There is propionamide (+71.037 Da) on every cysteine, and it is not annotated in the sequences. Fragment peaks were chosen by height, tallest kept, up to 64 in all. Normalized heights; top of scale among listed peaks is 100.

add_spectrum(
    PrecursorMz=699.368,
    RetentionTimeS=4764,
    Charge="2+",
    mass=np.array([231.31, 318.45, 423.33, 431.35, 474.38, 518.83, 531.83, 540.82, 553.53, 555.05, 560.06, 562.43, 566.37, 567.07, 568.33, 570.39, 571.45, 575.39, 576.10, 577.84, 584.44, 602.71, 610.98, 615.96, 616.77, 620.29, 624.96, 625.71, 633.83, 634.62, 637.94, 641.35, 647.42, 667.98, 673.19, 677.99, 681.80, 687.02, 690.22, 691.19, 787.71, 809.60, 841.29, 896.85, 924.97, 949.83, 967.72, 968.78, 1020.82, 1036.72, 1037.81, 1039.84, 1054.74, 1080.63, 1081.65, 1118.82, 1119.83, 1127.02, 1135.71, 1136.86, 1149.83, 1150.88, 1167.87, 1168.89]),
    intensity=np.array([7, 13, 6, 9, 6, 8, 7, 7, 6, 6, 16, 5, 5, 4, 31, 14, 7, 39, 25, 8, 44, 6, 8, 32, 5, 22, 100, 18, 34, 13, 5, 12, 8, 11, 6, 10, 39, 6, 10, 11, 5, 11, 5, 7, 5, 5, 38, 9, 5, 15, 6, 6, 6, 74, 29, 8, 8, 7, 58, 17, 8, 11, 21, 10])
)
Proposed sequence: GTLSDEHAGVISVL
Certainty: high, 99%
Other contenders: none close
Modifications: none | Matched intensity: 32% | Source protein: Ragulator complex protein LAMTOR5 (LAMTOR5, O43504) | Measured neutral mass: 1396.721 Da | Order not shown by the fragments: G1-S4, E6-V10, V13-L14
Identified fragments: b11 (1080.63); b12²⁺ (584.44); a6 or b12-H2O²⁺ (575.39); b10 (967.72); b11 M+1 (1081.65); b12 (1167.87); y3 (318.45); b12 M+1 (1168.89); y4 (431.35); b10 M+1 (968.78); b12-H2O (1149.83); y2 (231.31); b5 (474.38); y10 (1039.84); b10-H2O (949.83)

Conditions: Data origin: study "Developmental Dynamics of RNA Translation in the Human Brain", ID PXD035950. The sample comes from Homo sapiens. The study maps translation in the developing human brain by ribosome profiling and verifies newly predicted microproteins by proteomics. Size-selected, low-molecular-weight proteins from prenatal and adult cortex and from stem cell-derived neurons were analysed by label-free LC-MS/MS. The sample: material: neurons. The digestion used trypsin. Instrument = LTQ Orbitrap Velos; fragmentation = CID. Fragment masses are of low resolution, good to about 0.5 m/z.